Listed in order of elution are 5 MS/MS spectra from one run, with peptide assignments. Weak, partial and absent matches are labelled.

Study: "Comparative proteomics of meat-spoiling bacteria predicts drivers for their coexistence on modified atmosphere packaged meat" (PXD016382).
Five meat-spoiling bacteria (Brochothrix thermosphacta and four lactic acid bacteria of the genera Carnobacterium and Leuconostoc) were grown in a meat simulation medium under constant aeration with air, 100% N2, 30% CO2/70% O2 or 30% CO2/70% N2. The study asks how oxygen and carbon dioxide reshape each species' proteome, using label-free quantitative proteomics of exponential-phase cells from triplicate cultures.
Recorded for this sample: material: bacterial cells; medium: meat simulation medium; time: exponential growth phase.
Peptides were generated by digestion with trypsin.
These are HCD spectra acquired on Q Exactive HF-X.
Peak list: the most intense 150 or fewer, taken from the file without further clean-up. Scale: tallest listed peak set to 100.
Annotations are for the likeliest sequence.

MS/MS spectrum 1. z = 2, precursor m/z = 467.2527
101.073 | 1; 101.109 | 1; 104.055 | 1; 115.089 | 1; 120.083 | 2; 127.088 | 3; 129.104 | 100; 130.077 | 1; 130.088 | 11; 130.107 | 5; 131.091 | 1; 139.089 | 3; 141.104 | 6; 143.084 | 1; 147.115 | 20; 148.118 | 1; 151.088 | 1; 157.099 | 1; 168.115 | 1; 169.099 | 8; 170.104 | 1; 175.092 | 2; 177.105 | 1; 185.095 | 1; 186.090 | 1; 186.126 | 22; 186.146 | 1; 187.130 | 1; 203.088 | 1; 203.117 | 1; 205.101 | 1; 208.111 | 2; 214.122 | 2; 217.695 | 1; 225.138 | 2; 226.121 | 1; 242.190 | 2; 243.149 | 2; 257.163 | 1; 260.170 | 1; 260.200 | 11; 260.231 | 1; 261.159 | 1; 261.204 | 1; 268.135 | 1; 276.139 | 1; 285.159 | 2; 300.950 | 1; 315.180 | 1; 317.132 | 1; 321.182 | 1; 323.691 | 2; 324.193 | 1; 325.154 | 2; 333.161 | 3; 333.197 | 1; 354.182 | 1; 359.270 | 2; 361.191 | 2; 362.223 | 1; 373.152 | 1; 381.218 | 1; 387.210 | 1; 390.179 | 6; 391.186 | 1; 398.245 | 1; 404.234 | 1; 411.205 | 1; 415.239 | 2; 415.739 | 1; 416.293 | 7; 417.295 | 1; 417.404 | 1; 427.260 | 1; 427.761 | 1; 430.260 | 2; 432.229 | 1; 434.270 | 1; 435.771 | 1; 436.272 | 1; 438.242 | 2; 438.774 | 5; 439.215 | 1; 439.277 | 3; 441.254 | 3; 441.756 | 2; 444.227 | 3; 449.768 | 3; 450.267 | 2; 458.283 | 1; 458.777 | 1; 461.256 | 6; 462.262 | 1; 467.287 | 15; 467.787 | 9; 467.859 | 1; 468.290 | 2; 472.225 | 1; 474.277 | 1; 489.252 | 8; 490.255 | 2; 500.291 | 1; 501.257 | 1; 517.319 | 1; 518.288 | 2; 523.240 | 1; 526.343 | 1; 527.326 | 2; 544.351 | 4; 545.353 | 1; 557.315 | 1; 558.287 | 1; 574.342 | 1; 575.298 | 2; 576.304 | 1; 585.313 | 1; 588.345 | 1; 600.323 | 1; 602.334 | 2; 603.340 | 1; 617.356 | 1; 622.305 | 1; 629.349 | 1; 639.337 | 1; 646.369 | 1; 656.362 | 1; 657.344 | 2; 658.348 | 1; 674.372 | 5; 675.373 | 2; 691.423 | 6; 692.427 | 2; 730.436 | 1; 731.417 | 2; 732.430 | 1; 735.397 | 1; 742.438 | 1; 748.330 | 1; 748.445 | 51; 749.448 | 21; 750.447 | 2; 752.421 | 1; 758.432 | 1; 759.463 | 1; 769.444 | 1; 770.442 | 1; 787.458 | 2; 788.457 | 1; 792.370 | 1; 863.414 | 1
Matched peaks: 147.115 = y1, 261.159 = y2, 518.288 = y5, 617.356 = y6, 731.417 = y7, 203.088 = b2, 317.132 = b3, 130.088 = y1-NH3, 500.291 = y5-H2O, 600.323 = y6-NH3, 175.092 = a2, 104.055 = imm. M, 131.091 = y1-NH3 13C, 148.118 = y1 13C
Rank 1: AMNVGSINK
Reliability: 30%

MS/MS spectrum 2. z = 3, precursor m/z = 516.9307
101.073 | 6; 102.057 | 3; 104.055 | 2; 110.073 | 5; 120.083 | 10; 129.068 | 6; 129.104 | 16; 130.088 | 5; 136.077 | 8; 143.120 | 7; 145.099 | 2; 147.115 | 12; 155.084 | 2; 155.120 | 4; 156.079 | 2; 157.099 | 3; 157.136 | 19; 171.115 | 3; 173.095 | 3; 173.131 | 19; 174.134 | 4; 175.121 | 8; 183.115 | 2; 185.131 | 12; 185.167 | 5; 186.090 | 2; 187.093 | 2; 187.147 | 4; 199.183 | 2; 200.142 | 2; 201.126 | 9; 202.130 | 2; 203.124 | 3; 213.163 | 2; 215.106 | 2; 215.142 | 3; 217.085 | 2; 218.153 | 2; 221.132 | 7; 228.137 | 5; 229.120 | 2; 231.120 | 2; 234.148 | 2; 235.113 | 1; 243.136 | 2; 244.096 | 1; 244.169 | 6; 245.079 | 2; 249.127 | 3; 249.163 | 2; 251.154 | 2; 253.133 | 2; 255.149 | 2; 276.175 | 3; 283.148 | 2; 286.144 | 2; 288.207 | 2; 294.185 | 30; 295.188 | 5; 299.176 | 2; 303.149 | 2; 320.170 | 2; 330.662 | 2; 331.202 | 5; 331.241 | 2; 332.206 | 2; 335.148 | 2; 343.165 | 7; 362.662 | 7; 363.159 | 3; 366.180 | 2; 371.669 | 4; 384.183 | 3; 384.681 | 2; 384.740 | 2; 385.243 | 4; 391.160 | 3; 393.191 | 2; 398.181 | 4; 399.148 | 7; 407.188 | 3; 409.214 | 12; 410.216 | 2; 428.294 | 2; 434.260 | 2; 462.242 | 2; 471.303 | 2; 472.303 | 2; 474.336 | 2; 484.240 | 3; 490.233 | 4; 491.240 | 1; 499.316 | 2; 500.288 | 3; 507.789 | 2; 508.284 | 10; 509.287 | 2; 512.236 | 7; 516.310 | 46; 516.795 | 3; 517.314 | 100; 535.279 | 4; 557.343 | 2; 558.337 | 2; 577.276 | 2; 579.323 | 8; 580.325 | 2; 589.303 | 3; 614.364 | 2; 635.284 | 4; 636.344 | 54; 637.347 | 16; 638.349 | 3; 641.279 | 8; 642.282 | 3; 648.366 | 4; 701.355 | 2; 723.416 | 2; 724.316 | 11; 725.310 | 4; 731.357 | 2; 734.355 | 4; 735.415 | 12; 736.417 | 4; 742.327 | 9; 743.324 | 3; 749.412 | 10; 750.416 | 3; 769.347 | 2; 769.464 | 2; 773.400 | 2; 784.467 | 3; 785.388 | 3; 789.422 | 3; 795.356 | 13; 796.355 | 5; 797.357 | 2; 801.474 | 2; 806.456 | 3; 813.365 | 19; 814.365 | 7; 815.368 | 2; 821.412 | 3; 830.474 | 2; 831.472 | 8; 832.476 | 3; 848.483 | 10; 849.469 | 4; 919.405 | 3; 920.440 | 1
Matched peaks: none
Rank 1: unidentified

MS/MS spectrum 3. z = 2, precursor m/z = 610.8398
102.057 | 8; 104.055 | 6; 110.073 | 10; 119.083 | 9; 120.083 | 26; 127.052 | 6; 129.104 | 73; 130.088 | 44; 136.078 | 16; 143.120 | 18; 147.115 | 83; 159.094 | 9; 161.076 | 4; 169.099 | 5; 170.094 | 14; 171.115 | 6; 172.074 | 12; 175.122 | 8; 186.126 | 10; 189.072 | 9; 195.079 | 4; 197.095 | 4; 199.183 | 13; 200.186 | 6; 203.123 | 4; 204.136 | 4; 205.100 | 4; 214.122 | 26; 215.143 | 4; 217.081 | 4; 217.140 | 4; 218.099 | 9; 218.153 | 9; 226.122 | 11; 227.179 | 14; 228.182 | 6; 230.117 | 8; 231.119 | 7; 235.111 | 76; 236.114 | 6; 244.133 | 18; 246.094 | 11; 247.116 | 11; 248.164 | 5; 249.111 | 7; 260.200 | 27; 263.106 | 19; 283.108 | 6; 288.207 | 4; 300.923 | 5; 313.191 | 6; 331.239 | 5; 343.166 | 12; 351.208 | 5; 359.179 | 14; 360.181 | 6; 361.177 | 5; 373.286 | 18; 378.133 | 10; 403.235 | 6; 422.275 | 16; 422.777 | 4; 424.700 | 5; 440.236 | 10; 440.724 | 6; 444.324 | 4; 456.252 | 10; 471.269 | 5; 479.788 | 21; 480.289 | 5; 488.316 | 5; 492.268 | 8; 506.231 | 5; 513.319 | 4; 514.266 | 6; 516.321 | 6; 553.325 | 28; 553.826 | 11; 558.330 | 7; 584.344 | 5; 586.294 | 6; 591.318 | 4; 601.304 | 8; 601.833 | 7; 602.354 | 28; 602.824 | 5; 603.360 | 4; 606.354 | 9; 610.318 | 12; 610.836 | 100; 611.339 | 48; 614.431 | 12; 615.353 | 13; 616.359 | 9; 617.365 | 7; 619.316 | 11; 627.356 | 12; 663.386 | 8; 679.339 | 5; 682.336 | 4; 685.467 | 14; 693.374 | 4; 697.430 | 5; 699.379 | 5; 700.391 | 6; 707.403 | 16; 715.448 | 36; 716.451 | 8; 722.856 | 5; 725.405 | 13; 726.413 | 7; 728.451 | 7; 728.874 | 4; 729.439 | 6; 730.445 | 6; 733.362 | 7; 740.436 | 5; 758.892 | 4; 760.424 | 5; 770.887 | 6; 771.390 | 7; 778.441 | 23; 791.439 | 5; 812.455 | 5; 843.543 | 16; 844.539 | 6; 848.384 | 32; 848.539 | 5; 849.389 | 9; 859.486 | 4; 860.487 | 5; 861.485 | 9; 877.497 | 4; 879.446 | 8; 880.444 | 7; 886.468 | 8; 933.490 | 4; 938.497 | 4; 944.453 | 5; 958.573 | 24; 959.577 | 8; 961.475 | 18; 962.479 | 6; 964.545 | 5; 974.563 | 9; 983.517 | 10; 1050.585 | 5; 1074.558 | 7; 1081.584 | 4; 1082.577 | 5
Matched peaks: 147.115 = y1, 260.200 = y2, 373.286 = y3, 848.384 = b7, 424.700 = b7(2+), 961.475 = b8, 1074.558 = b9, 129.104 = y1-H2O, 130.088 = y1-NH3, 944.453 = b8-NH3, 102.057 = a1, 933.490 = a8, 601.833 = parent-H2O(2+), 610.836 = parent(2+), 120.083 = imm. F, 611.339 = parent(2+) 13C, 849.389 = b7 13C, 962.479 = b8 13C
Rank 1: ENRAETFLLK
Reliability: 35%
Next best: NVVSAFDDILK (25%)
The fragments do not clearly separate these candidates.
Probable co-eluting peptide: ANKAELIESVATSTGLTK, charge 3, m/z 611.68; its peaks: 248.164 = y2, 514.266 = b5, 606.354 = y6, 707.403 = y7, 740.436 = b7, 778.441 = y8

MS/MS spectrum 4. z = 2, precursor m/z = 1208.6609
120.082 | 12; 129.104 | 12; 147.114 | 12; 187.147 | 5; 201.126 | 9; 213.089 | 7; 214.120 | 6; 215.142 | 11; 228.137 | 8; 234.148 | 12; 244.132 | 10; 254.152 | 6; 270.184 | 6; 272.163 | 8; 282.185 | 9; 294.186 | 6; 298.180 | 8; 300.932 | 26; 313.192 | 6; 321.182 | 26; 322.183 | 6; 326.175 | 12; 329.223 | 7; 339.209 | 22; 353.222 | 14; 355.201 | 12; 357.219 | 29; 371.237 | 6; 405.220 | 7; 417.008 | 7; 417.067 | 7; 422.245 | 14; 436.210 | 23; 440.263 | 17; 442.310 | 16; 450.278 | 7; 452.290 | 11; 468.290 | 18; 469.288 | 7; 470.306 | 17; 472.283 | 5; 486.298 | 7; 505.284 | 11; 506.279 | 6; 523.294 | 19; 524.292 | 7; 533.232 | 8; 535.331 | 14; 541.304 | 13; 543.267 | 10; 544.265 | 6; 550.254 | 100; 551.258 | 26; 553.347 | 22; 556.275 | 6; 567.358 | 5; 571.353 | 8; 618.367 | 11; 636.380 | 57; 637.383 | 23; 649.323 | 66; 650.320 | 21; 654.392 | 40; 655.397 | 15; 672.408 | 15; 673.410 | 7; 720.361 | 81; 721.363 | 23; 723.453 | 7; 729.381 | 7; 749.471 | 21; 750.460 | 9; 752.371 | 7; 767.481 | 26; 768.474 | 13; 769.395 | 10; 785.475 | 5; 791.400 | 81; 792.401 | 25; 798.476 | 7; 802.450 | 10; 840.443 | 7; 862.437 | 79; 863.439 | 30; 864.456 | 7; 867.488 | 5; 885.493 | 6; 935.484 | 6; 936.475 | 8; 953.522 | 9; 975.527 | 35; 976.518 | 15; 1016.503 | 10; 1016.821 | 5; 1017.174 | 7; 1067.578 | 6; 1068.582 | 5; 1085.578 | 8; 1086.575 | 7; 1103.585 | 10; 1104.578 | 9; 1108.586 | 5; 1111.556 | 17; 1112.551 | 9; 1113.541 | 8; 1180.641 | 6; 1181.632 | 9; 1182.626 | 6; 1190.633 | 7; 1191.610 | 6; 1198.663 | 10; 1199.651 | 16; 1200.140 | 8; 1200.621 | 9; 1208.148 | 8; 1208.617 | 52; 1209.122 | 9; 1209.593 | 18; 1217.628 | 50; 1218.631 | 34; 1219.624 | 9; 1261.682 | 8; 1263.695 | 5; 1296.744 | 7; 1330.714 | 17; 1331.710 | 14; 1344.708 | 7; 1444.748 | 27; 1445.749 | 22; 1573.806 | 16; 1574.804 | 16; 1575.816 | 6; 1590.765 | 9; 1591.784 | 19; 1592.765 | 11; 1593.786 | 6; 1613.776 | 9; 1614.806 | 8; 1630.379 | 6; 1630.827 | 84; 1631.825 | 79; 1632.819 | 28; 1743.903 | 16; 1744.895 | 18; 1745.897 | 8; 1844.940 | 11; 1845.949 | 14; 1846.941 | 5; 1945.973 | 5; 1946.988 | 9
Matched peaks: none
Rank 1: unknown

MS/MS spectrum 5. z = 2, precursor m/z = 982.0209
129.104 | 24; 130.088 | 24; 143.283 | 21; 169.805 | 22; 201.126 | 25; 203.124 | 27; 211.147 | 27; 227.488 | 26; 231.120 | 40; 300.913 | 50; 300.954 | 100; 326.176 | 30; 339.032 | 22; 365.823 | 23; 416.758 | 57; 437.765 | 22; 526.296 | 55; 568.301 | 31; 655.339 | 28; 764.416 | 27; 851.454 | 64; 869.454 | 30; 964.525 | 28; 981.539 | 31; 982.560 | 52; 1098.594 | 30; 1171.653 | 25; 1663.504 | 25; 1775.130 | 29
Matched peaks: none
Rank 1: no peptide assigned